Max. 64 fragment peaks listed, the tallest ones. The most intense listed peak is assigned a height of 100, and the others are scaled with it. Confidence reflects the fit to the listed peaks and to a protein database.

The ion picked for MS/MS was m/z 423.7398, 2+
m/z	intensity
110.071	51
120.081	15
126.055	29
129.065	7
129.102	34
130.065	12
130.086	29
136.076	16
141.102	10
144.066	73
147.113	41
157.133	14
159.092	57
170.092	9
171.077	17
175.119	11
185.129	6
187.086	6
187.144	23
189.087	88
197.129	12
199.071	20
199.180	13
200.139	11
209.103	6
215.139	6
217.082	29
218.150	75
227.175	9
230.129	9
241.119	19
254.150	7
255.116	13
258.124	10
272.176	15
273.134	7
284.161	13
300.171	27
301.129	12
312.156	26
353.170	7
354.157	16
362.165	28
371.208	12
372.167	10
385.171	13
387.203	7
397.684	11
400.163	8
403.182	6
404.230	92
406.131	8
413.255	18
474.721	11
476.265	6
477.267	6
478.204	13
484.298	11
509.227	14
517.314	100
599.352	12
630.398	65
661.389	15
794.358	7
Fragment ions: 147.11 y1, 218.15 y2, 404.23 y3, 517.31 y4, 630.40 y5, 217.08 b2, 129.10 y1-H2O, 130.09 y1-NH3, 200.14 y2-H2O, 387.20 y3-NH3, 199.07 b2-H2O, 312.16 b3-H2O, 189.09 a2, 187.14 int TL-CO, 197.13 int TL-H2O, 199.18 int LL-CO, 215.14 int TL, 227.18 int LL, 230.13 int WA-CO, 258.12 int WA, 272.18 int LW-CO, 300.17 int LW, 371.21 int LWA, 413.26 int LLW, 159.09 immonium W
Match: DTLLWAK - 99%
Calculated mass: 845.4647 Da
Mass error: +0.4 ppm
Bond coverage: 5 of 6
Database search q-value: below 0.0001
Protein's organism: Mycobacterium tuberculosis
Observed mass: 845.465 Da
Order not fixed by the main ion series: D1-T2

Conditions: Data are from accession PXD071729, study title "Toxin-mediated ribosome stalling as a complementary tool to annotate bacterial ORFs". Source species: Mycobacterium tuberculosis H37Rv. The sample was digested using trypsin. MS instrument: Orbitrap Eclipse.